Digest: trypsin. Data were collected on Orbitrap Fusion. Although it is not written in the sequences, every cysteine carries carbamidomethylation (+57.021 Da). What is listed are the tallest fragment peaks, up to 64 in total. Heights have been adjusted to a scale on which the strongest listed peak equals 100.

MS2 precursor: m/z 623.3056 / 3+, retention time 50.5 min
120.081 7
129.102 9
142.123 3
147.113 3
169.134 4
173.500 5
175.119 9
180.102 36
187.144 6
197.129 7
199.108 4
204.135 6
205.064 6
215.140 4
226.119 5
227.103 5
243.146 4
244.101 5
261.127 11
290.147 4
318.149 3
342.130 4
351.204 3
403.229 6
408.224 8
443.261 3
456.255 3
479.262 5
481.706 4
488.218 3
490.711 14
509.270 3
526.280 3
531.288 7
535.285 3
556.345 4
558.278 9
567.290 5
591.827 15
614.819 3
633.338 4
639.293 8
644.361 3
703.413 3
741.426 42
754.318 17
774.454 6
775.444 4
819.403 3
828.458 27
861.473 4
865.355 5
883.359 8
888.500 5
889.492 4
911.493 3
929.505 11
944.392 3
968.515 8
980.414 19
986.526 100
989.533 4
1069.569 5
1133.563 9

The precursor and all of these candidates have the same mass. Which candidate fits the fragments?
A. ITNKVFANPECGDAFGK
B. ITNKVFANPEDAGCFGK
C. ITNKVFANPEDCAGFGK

Best fit: C
b and y ions matched in the spectrum: 12 for A, 13 for B and 15 for C.

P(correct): 99%
Fragment matches:
120.081: imm(F)
129.102: y1-H2O
147.113: y1
187.144: a2
197.129: b2-H2O
204.135: y2
215.140: b2
342.130: internal PED
351.204: y3
408.224: y4
443.261: internal TNKV
479.262: y5
481.706: y9-H2O²⁺
490.711: y9²⁺
556.345: b5
639.293: y6
703.413: b6
754.318: y7
774.454: b7
865.355: y8-H2O
883.359: y8
888.500: b8
968.515: b9-NH3
980.414: y9
Looks chimeric with: IM(ox)GTSPLQIDR, charge 2, m/z 623.83; its peaks: y1 175.119, b2 261.127, y2 290.147, b3 318.149, y3 403.229, y4 531.288, y6 741.426, y7 828.458, y8 929.505, y9 986.526, y10 1133.563